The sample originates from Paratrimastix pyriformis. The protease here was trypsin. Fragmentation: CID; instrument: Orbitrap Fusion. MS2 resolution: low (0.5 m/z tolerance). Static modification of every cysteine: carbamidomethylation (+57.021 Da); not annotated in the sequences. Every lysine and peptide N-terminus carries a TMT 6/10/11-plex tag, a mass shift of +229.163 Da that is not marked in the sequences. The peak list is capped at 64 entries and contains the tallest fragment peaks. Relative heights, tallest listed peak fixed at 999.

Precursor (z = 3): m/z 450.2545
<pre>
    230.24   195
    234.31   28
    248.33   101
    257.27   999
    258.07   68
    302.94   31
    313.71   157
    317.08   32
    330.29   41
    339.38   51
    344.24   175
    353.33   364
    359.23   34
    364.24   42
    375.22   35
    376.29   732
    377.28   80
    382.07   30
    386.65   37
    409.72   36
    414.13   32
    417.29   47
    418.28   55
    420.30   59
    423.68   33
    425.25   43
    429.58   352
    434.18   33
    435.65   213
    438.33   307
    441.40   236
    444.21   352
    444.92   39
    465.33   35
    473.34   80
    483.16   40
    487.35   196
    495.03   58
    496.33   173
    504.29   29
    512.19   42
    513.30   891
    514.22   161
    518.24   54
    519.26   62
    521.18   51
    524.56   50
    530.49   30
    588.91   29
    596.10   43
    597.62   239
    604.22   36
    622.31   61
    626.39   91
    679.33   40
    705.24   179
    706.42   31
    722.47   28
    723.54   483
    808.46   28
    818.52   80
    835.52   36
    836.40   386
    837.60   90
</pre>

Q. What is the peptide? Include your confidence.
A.
#1 MCTTIHK [high]

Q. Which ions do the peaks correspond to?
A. y2++ at 257.27; y2 at 513.30; y1 at 376.29; b5 at 836.40; b4-H2O++ at 353.33; p-H2O+++ at 444.21; b6++ at 487.35; b4-H2O at 705.24; y2-NH3 at 496.33; y2 13C at 514.22; y3++ at 313.71; y3 at 626.39; b5 13C at 837.60; y1 13C at 377.28; b3 at 622.31; b2 at 521.18; y4++ at 364.24; b3-H2O at 604.22; y1-NH3 at 359.23; b4-H2O 13C at 706.42